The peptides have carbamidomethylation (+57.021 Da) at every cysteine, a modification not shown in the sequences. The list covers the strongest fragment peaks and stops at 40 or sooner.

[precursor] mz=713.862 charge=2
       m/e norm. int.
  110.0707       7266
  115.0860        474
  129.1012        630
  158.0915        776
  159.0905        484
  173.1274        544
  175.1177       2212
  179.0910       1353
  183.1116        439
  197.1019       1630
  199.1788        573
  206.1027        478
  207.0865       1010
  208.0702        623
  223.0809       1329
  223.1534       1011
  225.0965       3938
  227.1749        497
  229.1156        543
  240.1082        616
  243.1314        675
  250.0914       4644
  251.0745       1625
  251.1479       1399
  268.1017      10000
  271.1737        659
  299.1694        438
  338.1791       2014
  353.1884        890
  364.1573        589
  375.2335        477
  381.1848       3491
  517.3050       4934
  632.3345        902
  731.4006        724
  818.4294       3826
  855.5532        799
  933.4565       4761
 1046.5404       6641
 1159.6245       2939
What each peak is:
- y1, 175.1177
- y3, 375.2335
- y5, 517.3050
- y6, 632.3345
- y7, 731.4006
- y8, 818.4294
- y9, 933.4565
- y10, 1046.5404
- y11, 1159.6245
- b2, 268.1017
- b3, 381.1848
- y1-NH3, 158.0915
- y2-NH3, 271.1737
- b2-H2O, 250.0914
- a2, 240.1082
- a3, 353.1884
- int. LL-CO, 199.1788
- int. HL-CO, 223.1534
- int. LL, 227.1749
- int. LD, 229.1156
- int. HL, 251.1479
- H immonium, 110.0707
Interpretation: [Carbamyl]-SHLLDSVDAASLR
Assignment confidence: 0.90
Calculated mass: 1425.7212 Da; Intensity explained: 76%; Backbone bonds with an ion: 9 of 12; Source protein: Large ribosomal subunit protein bL19 (rplS, P0A477); Protein positions: 2-14; Protein's organism: Streptomyces coelicolor; Observed mass: 1425.709 Da; Residues whose order the peaks leave open: S1-H2, S11-L12

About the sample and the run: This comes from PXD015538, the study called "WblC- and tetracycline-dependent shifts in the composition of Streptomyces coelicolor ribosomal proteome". Taxonomy: Streptomyces coelicolor A3(2). Sample conditions: strain: A3(2); material: 70S ribosome fraction; genotype: wblC deletion mutant; treatment: tetracycline; dose: 0.25 µg/ml; time: 2 h. Protease for the digest: trypsin. Mass spectrometer Q Exactive, fragmentation HCD.